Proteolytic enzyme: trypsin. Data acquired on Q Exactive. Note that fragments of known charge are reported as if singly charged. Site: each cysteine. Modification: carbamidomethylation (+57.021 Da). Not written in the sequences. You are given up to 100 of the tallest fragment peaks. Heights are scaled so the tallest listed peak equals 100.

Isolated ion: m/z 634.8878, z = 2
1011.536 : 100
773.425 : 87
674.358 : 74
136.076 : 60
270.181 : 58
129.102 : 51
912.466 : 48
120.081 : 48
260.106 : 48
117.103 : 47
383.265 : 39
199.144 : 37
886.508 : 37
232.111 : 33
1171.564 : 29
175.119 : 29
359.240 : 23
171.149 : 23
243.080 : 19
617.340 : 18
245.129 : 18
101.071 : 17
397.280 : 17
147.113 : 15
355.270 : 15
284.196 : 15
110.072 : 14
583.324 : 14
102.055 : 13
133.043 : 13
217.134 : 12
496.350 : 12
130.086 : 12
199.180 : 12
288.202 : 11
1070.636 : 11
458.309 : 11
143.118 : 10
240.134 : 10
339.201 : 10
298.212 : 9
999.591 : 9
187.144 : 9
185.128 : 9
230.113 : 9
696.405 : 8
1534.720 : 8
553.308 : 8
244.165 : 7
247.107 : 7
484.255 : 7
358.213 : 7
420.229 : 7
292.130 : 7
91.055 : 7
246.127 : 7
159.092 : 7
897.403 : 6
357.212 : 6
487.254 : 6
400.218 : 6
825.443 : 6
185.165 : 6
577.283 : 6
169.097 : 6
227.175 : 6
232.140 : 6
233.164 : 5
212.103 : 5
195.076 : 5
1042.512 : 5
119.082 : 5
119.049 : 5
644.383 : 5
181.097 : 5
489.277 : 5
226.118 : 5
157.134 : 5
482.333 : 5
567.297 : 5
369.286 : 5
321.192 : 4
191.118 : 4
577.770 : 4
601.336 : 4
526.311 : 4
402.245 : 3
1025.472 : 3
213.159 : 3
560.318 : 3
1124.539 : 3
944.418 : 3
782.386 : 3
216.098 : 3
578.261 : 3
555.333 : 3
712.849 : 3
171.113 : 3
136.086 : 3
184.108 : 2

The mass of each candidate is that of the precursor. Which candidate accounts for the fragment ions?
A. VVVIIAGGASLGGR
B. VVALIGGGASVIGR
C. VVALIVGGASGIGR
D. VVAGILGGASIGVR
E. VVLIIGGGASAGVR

C
b and y ions that find a matching peak: 10 for A, 10 for B, 15 for C, 5 for D and 8 for E.

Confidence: 0.99
Fragment annotation: y1 at 175.119 | y2 at 232.140 | y4 at 402.245 | y5 at 489.277 | y6 at 560.318 | y7 at 617.340 | y8 at 674.358 | y9 at 773.425 | y10 at 886.508 | y11 at 999.591 | y12 at 1070.636 | b2 at 199.144 | b3 at 270.181 | b4 at 383.265 | b5 at 496.350 | a2 at 171.149 | a4 at 355.270 | int(GAS) at 216.098 | int(VAL) at 284.196 | int(ALI) at 298.212 | int(VALI) at 397.280